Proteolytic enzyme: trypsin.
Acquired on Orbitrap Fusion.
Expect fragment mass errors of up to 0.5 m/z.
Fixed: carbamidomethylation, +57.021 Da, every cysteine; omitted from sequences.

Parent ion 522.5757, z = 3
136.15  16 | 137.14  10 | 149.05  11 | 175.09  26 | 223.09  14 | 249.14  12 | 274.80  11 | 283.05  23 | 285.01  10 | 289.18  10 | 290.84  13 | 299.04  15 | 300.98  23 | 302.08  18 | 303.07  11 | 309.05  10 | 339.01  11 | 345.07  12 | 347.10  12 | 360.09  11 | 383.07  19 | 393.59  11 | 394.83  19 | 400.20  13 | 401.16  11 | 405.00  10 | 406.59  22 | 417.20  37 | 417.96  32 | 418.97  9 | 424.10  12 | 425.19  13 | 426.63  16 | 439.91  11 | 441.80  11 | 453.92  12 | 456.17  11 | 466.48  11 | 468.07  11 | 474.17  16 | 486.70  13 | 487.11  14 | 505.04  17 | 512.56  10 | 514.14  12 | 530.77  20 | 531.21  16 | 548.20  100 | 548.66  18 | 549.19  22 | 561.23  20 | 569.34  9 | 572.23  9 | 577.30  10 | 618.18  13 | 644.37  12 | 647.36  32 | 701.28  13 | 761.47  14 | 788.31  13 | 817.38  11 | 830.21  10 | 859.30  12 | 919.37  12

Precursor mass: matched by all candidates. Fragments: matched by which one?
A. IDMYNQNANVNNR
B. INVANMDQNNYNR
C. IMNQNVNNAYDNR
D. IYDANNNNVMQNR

The answer is IYDANNNNVMQNR, option D. b and y ions matched in the spectrum: 5 for A, 4 for B, 3 for C and 9 for D.

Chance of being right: 99%
Identified fragments:
Imm-Y 136.15
y1 175.09
a2 249.14
y2 289.18
y3 417.20
y4 548.20
b5 577.30
y5 647.36
y6 761.47
b8 919.37